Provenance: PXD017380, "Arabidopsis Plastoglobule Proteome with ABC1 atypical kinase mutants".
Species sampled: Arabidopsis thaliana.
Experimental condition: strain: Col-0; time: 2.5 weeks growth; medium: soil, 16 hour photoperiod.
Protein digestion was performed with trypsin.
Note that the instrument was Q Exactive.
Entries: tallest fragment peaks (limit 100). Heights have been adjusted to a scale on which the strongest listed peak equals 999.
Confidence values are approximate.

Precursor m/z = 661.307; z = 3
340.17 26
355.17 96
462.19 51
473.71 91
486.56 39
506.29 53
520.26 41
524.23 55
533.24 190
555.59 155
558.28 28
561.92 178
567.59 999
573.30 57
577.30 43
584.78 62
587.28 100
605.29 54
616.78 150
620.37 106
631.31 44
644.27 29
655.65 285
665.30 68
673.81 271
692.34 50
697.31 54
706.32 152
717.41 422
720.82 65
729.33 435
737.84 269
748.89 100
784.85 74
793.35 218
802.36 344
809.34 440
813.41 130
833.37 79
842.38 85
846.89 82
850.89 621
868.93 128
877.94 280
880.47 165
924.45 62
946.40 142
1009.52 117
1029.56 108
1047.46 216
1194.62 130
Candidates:
#1 (pyro)-QGLPEQNGKTHFEAGDDR [very strong, 99%]
Formula: C83H124N26O31; Theoretical neutral mass: 1980.8926 Da; Cleavages seen: 12 of 17; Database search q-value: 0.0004
Annotation: 462.19: y4, 533.24: y5, 809.34: y7, 946.40: y8, 473.71: y8^2, 1047.46: y9, 524.23: y9^2, 616.78: y11^2, 673.81: y12^2, 737.84: y13^2, 802.36: y14^2, 850.89: y15^2, 567.59: y15^3, 605.29: y16^3, 587.28: b11^2, 846.89: b16^2, 644.27: y6-18, 665.30: y12-17^2, 729.33: y13-17^2, 793.35: y14-18^2, 842.38: y15-17^2